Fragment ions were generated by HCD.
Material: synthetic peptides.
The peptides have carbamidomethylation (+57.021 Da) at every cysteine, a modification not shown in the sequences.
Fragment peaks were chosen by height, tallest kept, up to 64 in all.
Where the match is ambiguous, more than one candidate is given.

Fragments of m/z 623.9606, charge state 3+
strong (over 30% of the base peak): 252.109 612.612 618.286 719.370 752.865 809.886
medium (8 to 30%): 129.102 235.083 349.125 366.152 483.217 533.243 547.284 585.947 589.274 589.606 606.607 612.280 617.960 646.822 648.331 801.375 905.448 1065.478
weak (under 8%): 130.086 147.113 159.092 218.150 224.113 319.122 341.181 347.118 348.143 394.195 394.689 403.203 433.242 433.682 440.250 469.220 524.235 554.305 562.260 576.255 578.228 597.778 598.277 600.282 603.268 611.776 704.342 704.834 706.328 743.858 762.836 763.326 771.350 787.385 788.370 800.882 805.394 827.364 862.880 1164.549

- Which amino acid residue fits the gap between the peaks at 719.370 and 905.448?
  Taking the difference yields 186.078, in agreement with tryptophan (W), residue mass 186.079.

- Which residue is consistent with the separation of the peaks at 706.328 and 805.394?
  The match is valine (V): gap 99.066, residue mass 99.068.

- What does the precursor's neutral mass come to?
  Neutral mass = 3 × (m/z − 1.00728) = 1868.860 Da.

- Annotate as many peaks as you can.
  y1 = 147.113, y2 = 218.150, y4 = 433.242, y5 = 547.284, y6 = 648.331, y7 = 719.370, y8 = 905.448, y9 = 1065.478, y9^2+ = 533.243, y10 = 1164.549, y11^2+ = 646.822, y12^2+ = 704.342, y13^2+ = 752.865, y14^2+ = 809.886, y15^3+ = 585.947, b2 = 252.109, b3 = 366.152, b5 = 578.228, b6 = 706.328, b7 = 805.394, b7^2+ = 403.203, b8^2+ = 483.217, b9^2+ = 576.255, b10^2+ = 611.776, b13^2+ = 762.836, y1-18 = 129.102, y1-17 = 130.086, y9-18^2+ = 524.235, y13-18^2+ = 743.858, y14-18^2+ = 800.882, y14-17^2+ = 801.375, b2-17 = 235.083, b3-18 = 348.143, b3-17 = 349.125, b7-18 = 787.385, b7-17 = 788.370, b7-18^2+ = 394.195, b7-17^2+ = 394.689, b10-17^2+ = 603.268, a2 = 224.113, precursor-18^3+ = 617.960, precursor-17^3+ = 618.286, CW-28 internal = 319.122, PDK internal = 341.181, CW internal = 347.118, PDKV internal = 440.250, PDKVC internal = 600.282, immonium W = 159.092

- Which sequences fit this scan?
  NHNPDKVCWATNSQAK
Probability correct: 0.99
Also possible: none in contention